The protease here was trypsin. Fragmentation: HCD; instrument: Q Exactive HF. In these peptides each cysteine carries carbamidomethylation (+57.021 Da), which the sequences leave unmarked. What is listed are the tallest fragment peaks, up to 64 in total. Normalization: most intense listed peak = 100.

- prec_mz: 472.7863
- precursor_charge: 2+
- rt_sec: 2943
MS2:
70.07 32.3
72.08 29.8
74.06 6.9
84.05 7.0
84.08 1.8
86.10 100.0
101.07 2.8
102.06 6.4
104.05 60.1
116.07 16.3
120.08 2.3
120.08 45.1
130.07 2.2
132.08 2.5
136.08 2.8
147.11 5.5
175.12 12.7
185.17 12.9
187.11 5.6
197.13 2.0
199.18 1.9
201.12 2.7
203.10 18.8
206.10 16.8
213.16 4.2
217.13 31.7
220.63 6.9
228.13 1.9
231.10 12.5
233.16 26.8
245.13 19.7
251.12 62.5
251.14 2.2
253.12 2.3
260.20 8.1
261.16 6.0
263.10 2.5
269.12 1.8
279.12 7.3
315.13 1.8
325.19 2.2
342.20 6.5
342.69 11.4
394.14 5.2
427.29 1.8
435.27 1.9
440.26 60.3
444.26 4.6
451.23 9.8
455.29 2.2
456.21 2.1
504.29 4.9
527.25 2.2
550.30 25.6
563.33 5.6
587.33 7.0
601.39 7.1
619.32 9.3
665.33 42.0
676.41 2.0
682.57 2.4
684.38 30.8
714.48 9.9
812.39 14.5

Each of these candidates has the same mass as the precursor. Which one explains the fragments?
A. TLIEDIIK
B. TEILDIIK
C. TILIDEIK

The answer is TEILDIIK, option B.

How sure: 0.95
Peak assignments:
74.06 a1
84.05 immonium E-H2O
84.08 immonium K-NH3
86.10 immonium L/I
102.06 immonium E
147.11 y1
203.10 a2
231.10 b2
260.20 y2
601.39 y5
714.48 y6